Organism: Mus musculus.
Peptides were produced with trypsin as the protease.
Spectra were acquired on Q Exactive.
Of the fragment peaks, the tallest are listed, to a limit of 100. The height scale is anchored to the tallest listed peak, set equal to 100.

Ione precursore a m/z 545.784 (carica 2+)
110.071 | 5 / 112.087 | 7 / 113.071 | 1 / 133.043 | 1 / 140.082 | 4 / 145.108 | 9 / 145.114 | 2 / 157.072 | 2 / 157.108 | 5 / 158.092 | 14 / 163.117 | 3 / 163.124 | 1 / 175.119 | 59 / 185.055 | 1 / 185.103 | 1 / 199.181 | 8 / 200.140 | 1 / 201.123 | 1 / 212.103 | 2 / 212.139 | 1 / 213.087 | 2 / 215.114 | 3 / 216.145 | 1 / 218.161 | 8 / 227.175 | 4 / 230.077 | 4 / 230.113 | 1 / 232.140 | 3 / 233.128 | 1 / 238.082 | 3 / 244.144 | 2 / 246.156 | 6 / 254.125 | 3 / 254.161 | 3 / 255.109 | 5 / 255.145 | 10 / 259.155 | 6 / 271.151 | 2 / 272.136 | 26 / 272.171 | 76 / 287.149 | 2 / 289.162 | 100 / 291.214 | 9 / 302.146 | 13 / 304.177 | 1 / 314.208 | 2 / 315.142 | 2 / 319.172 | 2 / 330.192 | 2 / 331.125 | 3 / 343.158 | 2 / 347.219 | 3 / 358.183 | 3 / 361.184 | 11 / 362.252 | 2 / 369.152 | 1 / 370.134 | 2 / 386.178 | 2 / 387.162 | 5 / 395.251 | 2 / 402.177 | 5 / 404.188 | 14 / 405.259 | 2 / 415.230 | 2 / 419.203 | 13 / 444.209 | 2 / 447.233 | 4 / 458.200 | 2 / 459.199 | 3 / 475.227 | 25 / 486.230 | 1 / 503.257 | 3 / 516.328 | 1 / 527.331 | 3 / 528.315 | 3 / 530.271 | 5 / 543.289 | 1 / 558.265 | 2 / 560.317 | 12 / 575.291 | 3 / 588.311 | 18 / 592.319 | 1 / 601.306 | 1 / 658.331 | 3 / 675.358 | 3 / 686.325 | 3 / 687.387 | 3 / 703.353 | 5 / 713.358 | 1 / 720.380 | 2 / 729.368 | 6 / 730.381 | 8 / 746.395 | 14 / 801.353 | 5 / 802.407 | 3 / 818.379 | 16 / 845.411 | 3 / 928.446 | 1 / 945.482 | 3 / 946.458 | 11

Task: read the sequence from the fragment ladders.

Precursor (2+) at m/z 545.784: neutral mass 1089.553 Da.

The y series is read from the C-terminus and starts from water plus a proton (19.018):
y1 175.119: +156.101 = R
y2 289.162: +114.043 = N
y3 404.188: +115.026 = a gap consistent with D
y4 503.257: +99.069 = V
y6 730.381: +227.124 = a gap that fits A + R, or L/I + N, or Q + V (order open)
y7 845.411: +115.030 = D
Intact peptide (MH+) less the final y ion: 245.15 = T with the terminal +144.10

The b series goes from the N-terminus, and its starting value is a proton (1.007):
b1 246.156: +245.149 = T with the terminal +144.10
b2 361.184: +115.028 = D
b3 475.227: +114.043 = N
b4 588.311: +113.084 = L/I
b6 802.407: +214.096 = a gap that fits D + V (order open)
Remaining mass between the last b ion and MH+ - H2O: 270.14 = a gap that fits N + R (order open)

So far the sequence reads (itraq4)-TDNLV<115.026>NR, with masses in place of the unread parts. L is written for L/I.

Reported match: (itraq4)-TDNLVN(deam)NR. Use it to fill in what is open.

- N(deam): calculated 115.027, observed 115.026
The whole peptide comes to 1089.554 Da, against 1089.553 measured.

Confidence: high, 99%
Annotation: R-NH3 immonium at 112.087 | whole tag at 145.108 | y1-H2O at 157.108 | y1-NH3 at 158.092 | y1 at 175.119 | a1 at 218.161 | DN internal at 230.077 | b1 at 246.156 | y2-H2O at 271.151 | y2-NH3 at 272.136 | y2 at 289.162 | b2 at 361.184 | y3-H2O at 386.178 | y3-NH3 at 387.162 | y3 at 404.188 | a3 at 447.233 | b3-NH3 at 458.200 | b3 at 475.227 | y4-NH3 at 486.230 | y4 at 503.257 | a4 at 560.317 | b4 at 588.311 | y6-NH3 at 713.358 | y6 at 730.381 | b6 at 802.407 | y7 at 845.411